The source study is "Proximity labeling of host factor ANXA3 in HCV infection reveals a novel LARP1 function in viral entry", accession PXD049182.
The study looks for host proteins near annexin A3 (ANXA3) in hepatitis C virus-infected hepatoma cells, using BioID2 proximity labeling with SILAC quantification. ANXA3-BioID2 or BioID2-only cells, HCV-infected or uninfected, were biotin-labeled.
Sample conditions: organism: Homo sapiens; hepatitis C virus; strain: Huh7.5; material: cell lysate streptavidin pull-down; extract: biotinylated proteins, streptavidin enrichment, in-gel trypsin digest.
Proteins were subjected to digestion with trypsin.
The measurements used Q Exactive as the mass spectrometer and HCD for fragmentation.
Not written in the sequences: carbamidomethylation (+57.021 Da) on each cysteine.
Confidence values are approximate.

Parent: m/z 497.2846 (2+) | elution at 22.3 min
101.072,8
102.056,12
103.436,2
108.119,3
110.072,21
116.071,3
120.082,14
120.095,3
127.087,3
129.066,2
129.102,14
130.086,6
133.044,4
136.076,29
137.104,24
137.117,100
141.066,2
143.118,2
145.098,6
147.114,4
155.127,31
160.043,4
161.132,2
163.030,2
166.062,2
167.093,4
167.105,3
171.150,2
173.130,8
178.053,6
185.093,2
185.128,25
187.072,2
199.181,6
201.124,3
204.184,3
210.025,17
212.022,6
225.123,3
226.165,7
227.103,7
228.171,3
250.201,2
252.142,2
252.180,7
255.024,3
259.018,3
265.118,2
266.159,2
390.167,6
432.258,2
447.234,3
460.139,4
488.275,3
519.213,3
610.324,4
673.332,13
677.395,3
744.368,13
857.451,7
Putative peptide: K(+8)LAPEYEK(+8), probability 0.99
Modified residues: a heavy SILAC label on K1 and a heavy SILAC label on K8 | Chemical formula: C33[13C]12H72N6[15N]4O14 | Error: +3.3 ppm | Share of listed intensity explained: 46% | Cleavages seen: 5 of 7 | Protein: Protein disulfide-isomerase A4 (PDIA4, P13667) | Residues the ladder does not order: P4-E5, Y6-E7
Peaks accounted for:
137.117	y1-H2O
155.127	y1
136.076	Imm-Y
673.332	y5
744.368	y6
102.056	Imm-E
857.451	y7
390.167	internal PEY
488.275	precursor-H2O^2
447.234	y3
519.213	internal PEYE
250.201	b2
266.159	y2-H2O